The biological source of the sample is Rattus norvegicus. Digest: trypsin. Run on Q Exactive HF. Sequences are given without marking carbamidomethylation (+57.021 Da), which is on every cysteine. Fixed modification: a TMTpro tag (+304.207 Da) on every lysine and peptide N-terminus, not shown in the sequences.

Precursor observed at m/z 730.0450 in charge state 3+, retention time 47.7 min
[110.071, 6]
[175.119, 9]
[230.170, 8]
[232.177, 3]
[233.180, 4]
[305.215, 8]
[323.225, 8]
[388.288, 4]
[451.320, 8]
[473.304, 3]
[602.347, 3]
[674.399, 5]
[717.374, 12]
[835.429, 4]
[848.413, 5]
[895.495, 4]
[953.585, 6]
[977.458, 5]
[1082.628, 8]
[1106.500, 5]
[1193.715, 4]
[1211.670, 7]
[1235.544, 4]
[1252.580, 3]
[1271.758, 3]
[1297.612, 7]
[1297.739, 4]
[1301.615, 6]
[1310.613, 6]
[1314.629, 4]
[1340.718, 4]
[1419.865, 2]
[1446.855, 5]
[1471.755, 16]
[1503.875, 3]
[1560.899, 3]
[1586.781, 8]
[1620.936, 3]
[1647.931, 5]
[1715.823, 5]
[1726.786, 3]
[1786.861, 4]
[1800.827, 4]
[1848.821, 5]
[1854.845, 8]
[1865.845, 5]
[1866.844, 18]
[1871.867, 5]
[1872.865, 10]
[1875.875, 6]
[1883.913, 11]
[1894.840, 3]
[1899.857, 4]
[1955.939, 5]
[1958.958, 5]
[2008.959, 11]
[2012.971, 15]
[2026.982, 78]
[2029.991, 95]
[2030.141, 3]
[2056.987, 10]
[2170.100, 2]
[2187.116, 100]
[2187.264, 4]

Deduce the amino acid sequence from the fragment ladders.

For the precursor at m/z 730.0450 in charge state 3+, the neutral mass is 2187.113 Da.

y series (read from the C-terminus; start 19.018, water plus a proton):
y1 175.119: +156.101 = R
y ion 953.585: +778.466 = an unread stretch
y ion 1082.628: +129.043 = E
y ion 1211.670: +129.042 = E
y ion 1340.718: +129.048 = E
y ion 1471.755: +131.037 = M
y ion 1586.781: +115.026 = D
y ion 1715.823: +129.042 = E
y ion 1786.861: +71.038 = A
Delta (MH+ - last y): 401.26 = P with the terminal +304.21

Series: b; read from: N-terminus; start: a proton (1.007):
b2 473.304: +472.297 = possibly A + P, after taking off the terminal +304.21 (order not shown)
b3 602.347: +129.043 = E
b4 717.374: +115.027 = D
b5 848.413: +131.039 = M
b6 977.458: +129.045 = E
b7 1106.500: +129.042 = E
b8 1235.544: +129.044 = E

Sequence with mass gaps: PAEDMEEE[gap 778.466]R.

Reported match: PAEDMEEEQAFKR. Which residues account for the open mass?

778.466 = QAFK[+304.2071] (calculated 778.466)
The peptide's calculated mass is 2187.113 Da.

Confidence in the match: firm
Fragment assignments: 175.119 -> y1; 305.215 -> intact tag; 473.304 -> b2; 602.347 -> b3; 717.374 -> b4; 848.413 -> b5; 953.585 -> y5; 977.458 -> b6; 1082.628 -> y6; 1106.500 -> b7; 1211.670 -> y7; 1235.544 -> b8; 1340.718 -> y8; 1471.755 -> y9; 1586.781 -> y10; 1715.823 -> y11; 1786.861 -> y12